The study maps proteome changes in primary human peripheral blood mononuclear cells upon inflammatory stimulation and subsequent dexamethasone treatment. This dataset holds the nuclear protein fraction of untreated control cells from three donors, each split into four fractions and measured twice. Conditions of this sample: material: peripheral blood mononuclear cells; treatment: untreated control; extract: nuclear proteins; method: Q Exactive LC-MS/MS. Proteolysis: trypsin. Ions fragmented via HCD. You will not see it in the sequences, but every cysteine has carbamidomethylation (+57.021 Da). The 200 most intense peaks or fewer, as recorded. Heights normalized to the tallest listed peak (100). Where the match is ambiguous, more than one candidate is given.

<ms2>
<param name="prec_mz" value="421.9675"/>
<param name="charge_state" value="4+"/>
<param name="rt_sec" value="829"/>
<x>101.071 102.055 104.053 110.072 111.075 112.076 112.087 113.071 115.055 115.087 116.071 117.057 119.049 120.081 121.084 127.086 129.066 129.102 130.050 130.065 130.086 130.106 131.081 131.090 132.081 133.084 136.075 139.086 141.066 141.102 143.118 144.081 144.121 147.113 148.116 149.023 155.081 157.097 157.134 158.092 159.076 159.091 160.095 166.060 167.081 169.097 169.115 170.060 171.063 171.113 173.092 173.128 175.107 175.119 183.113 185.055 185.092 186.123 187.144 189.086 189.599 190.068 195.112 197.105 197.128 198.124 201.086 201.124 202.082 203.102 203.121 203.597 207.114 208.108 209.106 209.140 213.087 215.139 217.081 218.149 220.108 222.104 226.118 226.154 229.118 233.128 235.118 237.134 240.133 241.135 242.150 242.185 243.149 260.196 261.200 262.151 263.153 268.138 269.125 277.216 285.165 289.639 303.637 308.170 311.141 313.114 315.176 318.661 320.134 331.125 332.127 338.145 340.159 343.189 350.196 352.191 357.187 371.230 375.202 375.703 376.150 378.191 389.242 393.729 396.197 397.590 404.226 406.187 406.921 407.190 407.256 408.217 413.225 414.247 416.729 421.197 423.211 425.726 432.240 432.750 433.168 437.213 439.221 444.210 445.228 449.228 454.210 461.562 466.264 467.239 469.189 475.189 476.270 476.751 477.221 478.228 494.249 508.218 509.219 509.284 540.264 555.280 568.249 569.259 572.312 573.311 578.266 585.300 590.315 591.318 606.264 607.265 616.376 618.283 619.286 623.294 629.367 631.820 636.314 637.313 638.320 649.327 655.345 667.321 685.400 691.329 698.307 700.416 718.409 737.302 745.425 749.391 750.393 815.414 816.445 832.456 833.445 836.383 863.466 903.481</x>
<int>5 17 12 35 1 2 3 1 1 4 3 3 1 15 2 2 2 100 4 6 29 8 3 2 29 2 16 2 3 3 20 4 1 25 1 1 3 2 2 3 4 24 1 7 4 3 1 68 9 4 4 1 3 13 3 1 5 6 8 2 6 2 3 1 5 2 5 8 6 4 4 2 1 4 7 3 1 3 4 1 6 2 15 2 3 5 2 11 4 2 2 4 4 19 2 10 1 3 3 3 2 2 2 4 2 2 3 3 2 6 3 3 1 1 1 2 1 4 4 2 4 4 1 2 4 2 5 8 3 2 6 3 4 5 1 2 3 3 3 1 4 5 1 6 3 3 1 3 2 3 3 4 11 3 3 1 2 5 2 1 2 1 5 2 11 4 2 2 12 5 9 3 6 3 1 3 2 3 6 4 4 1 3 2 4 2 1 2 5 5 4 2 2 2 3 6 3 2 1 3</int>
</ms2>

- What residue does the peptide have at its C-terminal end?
  Lysine, written K.

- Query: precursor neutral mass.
  The expression (m/z − 1.00728) × 4 evaluates to 1683.841 Da.

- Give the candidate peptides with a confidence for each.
  WVHAEMVNKNSELK (prob. 99%)

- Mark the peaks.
  102.06 imm. E; 104.05 imm. M; 110.07 imm. H; 111.08 imm. H M+1; 129.10 y1-18; 130.09 y1-17; 131.09 y1-17 M+1; 147.11 y1; 148.12 y1 M+1; 159.09 imm. W; 160.10 imm. W M+1; 203.10 b3-18(2+); 242.19 y2-18; 260.20 y2; 261.20 y2 M+1; 308.17 internal VHA; 313.11 internal NSE-18; 320.13 internal HAE-18; 331.13 internal NSE; 332.13 internal AEM; 338.15 internal HAE; 357.19 internal NKN; 371.23 y3-18; 389.24 y3; 408.22 y7-17(2+); 416.73 y7(2+); 437.21 internal VHAE; 444.21 internal NSEL; 466.26 y8(2+); 467.24 y12(3+); 469.19 internal HAEM; 476.27 y4; 494.25 b4; 590.32 y5; 591.32 y5 M+1; 623.29 b5; 631.82 y11(2+); 718.41 y6; 815.41 y7-17; 832.46 y7